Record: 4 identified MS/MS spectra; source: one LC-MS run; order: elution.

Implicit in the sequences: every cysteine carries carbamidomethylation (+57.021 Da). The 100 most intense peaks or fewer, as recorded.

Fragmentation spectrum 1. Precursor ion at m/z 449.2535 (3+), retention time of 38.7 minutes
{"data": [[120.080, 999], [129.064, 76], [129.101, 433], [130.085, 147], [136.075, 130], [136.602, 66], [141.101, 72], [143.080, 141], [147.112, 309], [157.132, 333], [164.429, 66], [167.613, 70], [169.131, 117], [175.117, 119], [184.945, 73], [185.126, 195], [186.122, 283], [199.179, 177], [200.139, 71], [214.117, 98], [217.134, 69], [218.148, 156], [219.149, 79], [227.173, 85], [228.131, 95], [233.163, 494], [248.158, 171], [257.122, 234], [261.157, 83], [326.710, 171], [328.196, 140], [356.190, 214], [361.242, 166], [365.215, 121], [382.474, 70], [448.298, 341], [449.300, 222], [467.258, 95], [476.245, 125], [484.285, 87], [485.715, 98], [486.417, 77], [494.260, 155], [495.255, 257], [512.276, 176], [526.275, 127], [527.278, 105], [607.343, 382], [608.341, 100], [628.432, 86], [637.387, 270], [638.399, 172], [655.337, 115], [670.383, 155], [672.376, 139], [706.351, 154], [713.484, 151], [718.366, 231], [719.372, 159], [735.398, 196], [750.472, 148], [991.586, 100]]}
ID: AANVVGVQIEFAK
Estimated confidence: 0.99
Mods: none
Matched intensity: 44%
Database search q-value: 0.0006
Labelled peaks: 120.080 imm(F); 129.101 y(1)-H2O; 607.343 y(5); 147.112 y(1); 495.255 b(6)-NH3; 257.122 b(3); 718.366 y(6)-NH3; 356.190 b(4); 735.398 y(6); 512.276 b(6); 719.372 y(6)-NH3 isotope; 218.148 y(2); 494.260 y(4); 130.085 y(1)-NH3; 143.080 b(2); 328.196 a(4); 476.245 y(4)-H2O; 365.215 y(3); 484.285 a(6); 200.139 y(2)-H2O

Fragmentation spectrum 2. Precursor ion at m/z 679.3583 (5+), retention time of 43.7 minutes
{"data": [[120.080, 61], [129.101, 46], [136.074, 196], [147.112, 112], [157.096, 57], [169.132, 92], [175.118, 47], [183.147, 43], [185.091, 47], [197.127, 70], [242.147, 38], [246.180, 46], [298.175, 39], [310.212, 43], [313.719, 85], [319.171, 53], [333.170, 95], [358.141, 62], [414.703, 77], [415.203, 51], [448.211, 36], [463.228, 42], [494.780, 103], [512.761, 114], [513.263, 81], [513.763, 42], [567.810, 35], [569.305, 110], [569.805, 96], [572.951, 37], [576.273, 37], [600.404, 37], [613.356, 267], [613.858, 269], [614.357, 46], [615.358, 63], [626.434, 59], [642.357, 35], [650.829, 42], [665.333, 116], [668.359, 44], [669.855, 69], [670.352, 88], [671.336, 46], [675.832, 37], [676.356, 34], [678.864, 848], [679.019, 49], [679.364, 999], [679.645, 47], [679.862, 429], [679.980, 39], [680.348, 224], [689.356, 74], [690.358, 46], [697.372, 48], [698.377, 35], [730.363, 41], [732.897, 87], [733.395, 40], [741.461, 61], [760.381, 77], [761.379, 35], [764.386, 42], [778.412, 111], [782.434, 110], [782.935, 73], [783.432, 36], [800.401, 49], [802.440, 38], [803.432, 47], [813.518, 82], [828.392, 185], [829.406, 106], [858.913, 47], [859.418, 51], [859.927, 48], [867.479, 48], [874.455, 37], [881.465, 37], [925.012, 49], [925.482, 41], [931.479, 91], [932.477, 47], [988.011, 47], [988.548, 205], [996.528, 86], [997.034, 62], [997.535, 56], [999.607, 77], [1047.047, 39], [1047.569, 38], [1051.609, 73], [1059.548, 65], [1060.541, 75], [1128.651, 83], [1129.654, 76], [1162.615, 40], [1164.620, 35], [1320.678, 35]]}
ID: RLEEHYPVLYTGSNGLVAHECILDLRPLK
Estimated confidence: 0.99
Mods: only the fixed ones
Matched intensity: 30%
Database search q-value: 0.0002
Labelled peaks: 136.074 imm(Y); 828.392 b(6); 665.333 b(5); 512.761 b(8)++; 147.112 y(1); 569.305 b(9)++; 782.434 y(13)++; 569.805 b(9)++ isotope; 333.170 b(5)++; 732.897 y(12)++; 996.528 y(18)++; 313.719 y(5)++; 513.263 b(8)++ isotope; 414.703 b(6)++; 1060.541 b(19)-NH3++; 782.935 y(13)++ isotope; 997.034 y(18)++ isotope; 741.461 y(6); 626.434 y(5); 997.535 y(18)++ 2nd isotope; 415.203 b(6)++ isotope; 859.418 b(15)++ isotope; 800.401 a(6); 859.927 b(15)++ 2nd isotope; 697.372 y(11)++; 867.479 y(15)++; 858.913 b(15)++; 988.011 y(18)-NH3++; 129.101 y(1)-H2O; 310.212 int. PVL; 463.228 b(7)++; 650.829 b(10)++; 513.763 b(8)++ 2nd isotope; 764.386 b(13)-H2O++; 733.395 y(12)++ isotope; 1047.047 y(19)++; 572.951 b(15)+++; 783.432 y(13)++ 2nd isotope
Further peaks fit a co-eluting peptide: SPLQEILQESGR (2+), giving 175.118 y(1); 185.091 b(2); 298.175 b(3); 319.171 y(3); 448.211 y(4); 576.273 y(5); 668.359 b(6); 689.356 y(6); 802.440 y(7); 931.479 y(8)

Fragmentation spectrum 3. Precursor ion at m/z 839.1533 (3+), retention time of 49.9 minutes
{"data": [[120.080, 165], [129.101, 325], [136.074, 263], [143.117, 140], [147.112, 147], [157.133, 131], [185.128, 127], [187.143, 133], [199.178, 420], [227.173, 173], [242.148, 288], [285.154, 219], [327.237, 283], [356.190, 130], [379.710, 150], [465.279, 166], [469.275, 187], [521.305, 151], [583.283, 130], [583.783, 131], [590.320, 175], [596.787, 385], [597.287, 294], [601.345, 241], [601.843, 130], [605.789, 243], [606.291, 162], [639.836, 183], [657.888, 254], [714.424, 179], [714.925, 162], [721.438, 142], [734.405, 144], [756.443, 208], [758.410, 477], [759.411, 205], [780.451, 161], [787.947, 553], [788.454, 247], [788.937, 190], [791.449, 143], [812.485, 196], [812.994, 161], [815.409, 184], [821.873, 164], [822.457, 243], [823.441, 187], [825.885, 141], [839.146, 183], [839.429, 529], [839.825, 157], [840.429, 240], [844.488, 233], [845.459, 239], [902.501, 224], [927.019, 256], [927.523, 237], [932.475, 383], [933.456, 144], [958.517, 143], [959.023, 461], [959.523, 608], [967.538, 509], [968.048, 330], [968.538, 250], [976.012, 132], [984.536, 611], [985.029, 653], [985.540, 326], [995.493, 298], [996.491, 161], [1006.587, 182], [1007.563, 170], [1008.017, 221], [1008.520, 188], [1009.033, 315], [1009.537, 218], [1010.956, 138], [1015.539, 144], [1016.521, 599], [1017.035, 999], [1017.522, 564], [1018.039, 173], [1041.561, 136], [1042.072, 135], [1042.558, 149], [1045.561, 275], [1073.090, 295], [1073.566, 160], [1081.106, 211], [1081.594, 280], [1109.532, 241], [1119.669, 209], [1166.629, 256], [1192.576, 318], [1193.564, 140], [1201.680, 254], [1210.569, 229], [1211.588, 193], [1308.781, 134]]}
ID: IAGINIPDHKHTVIALTSIFGIGK
Estimated confidence: 0.99
Mods: none
Matched intensity: 20%
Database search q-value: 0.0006
Labelled peaks: 959.523 y(18)-NH3++ isotope; 967.538 y(18)++; 959.023 y(18)-NH3++; 968.048 y(18)++ isotope; 129.101 y(1)-H2O; 242.148 b(3); 1201.680 y(23)++; 822.457 y(8); 1081.106 y(20)++; 1119.669 y(11); 469.275 b(5); 839.146 precursor+++; 1006.587 y(10); 590.320 b(11)-NH3++; 120.080 imm(F); 521.305 y(5); 1042.558 b(10)-NH3; 147.112 y(1); 157.133 a(2); 185.128 b(2)

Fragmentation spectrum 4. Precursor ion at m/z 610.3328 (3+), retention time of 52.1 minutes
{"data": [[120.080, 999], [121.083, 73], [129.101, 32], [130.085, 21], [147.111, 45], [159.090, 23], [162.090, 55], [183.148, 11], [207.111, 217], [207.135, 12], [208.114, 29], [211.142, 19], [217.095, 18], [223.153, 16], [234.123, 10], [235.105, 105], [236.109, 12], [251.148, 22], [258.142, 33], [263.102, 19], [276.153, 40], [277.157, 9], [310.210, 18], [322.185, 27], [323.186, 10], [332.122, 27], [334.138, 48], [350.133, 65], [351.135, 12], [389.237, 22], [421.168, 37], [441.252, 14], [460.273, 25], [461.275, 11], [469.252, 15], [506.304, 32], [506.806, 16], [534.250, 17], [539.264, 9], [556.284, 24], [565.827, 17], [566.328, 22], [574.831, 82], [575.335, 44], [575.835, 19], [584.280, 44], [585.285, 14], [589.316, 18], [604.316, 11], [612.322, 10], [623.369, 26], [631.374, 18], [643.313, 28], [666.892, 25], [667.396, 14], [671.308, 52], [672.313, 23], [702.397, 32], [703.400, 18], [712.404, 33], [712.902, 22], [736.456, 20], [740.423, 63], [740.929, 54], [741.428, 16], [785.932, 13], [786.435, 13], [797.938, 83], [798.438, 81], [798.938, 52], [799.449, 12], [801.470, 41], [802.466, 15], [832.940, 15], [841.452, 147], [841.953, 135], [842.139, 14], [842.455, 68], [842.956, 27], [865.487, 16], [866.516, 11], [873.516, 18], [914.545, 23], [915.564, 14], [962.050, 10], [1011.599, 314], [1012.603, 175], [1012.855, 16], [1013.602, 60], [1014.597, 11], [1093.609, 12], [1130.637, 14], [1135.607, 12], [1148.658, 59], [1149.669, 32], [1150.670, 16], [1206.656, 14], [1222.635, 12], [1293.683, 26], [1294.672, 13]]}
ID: FSDFALHPLVLEALEK
Estimated confidence: 0.99
Mods: none
Matched intensity: 86%
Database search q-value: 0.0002
Labelled peaks: 120.080 imm(F); 1011.599 y(9); 207.111 a(2); 1012.603 y(9) isotope; 841.452 y(15)++; 841.953 y(15)++ isotope; 235.105 b(2); 797.938 y(14)++; 574.831 y(10)++; 798.438 y(14)++ isotope; 121.083 imm(F) isotope; 842.455 y(15)++ 2nd isotope; 350.133 b(3); 740.423 y(13)++; 1013.602 y(9) 2nd isotope; 1148.658 y(10); 740.929 y(13)++ isotope; 798.938 y(14)++ 2nd isotope; 334.138 int. DFA; 147.111 y(1); 575.335 y(10)++ isotope; 801.470 y(7); 276.153 y(2); 421.168 int. SDFA; 258.142 y(2)-H2O; 506.304 y(9)++; 702.397 y(6); 1149.669 y(10) isotope; 129.101 y(1)-H2O; 208.114 a(2) isotope; 322.185 int. ALH; 332.122 b(3)-H2O; 842.956 y(15)++ 3rd isotope; 623.369 int. PLVLEA; 666.892 y(12)++; 460.273 y(4); 914.545 y(8); 566.328 y(10)-H2O++ isotope; 389.237 y(3); 251.148 int. LH; 130.085 y(1)-NH3; 575.835 y(10)++ 2nd isotope; 211.142 int. PL; 263.102 int. DF; 310.210 int. PLV; 217.095 b(2)-H2O; 631.374 y(11)++; 703.400 y(6) isotope; 589.316 y(5); 565.827 y(10)-H2O++; 223.153 int. LH-CO; 506.806 y(9)++ isotope; 741.428 y(13)++ 2nd isotope; 1150.670 y(10) 2nd isotope; 469.252 int. FALH; 832.940 b(15)-H2O++; 667.396 y(12)++ isotope; 1130.637 y(10)-H2O; 236.109 b(2) isotope; 351.135 b(3) isotope; 461.275 y(4) isotope; 604.316 precursor-H2O+++; 183.148 int. PL-CO; 1014.597 y(9) 3rd isotope; 323.186 int. ALH isotope; 277.157 y(2) isotope

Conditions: Peptides were generated by digestion with trypsin. The mass spectrometer used was Orbitrap Exploris 480, with HCD as the fragmentation method.